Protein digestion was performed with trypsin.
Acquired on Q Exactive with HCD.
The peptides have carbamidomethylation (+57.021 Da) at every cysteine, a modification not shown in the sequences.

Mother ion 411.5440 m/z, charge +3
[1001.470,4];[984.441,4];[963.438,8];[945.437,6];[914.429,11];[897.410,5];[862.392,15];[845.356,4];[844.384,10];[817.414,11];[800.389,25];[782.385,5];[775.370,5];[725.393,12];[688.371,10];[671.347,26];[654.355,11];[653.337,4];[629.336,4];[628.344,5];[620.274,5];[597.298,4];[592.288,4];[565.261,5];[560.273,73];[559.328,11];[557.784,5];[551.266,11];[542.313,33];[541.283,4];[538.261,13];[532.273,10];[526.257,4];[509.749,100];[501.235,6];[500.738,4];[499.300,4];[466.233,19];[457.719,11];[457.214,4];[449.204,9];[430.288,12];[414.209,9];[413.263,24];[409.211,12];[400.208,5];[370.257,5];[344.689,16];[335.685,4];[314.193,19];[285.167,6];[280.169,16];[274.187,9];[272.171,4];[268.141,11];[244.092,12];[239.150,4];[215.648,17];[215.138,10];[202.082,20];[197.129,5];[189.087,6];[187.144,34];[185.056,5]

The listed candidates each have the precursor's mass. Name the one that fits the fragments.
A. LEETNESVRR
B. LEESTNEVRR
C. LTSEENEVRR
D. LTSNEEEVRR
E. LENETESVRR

D, i.e. LTSNEEEVRR.

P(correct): 90%
What each peak is:
- 509.749: y8^2
- 560.273: y9^2
- 187.144: a2
- 671.347: y5-NH3
- 800.389: y6-NH3
- 413.263: y3-NH3
- 202.082: internal SN
- 314.193: y2-NH3
- 466.233: y7^2
- 215.648: y3^2
- 280.169: y4^2
- 344.689: y5^2
- 430.288: y3
- 409.211: y6^2
- 244.092: internal NE
- 551.266: y9-H2O^2
- 457.719: y7-NH3^2
- 914.429: y7-NH3
- 817.414: y6
- 559.328: y4
- 215.138: b2
- 688.371: y5
- 189.087: internal TS
- 501.235: y8-NH3^2
- 400.208: y6-H2O^2
- 197.129: b2-H2O
- 500.738: y8-H2O^2
- 335.685: y5-H2O^2
- 1001.470: y8-NH3